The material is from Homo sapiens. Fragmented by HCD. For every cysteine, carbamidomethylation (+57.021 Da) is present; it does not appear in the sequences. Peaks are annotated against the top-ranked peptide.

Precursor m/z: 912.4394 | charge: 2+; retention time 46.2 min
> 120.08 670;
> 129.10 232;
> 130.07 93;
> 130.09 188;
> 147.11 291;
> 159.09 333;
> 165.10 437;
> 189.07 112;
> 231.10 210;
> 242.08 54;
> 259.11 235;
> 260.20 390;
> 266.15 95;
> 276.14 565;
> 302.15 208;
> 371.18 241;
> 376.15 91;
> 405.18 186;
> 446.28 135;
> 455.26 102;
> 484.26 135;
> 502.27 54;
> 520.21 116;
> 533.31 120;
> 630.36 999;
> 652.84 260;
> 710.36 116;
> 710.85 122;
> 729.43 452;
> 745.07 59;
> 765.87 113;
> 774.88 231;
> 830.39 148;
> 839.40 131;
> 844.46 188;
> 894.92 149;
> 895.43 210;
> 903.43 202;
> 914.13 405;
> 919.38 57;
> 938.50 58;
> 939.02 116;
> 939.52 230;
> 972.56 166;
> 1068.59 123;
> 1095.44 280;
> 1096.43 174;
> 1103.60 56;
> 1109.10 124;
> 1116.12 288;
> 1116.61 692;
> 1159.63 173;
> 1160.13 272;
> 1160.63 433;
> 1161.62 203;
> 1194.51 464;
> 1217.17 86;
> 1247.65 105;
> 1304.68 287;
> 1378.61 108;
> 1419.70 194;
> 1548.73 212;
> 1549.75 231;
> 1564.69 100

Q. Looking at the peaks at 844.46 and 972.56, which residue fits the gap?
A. The peaks are 128.10 apart, matching lysine (K) with residue mass 128.09.

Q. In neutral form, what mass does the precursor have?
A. Neutral mass: 1822.864 Da; formula: (m/z − 1.00728) × 2.

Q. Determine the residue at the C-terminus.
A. Lysine, written K.

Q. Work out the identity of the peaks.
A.
mz,ion
120.08,imm(F)
129.10,y1-18
130.09,y1-17
147.11,y1
159.09,imm(W)
189.07,int GM
259.11,b2-17
260.20,y2
276.14,b2
371.18,int PSW
405.18,b3
446.28,y3
484.26,int PSWL
520.21,b4
533.31,y4
630.36,y5
652.84,y12^2
710.36,y13^2
729.43,y6
765.87,y14-18^2
774.88,y14^2
830.39,b15-18^2
839.40,b15^2
844.46,y7
903.43,precursor-18^2
972.56,y8
1095.44,b10
1103.60,y9
1160.63,y10
1194.51,b11
1247.65,y11
1304.68,y12
1378.61,b13
1419.70,y13
1548.73,y14
1549.75,y14 M+1
1564.69,b14

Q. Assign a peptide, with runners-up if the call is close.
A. FQEDGSGMKDVPSWLK
Estimated probability: 0.99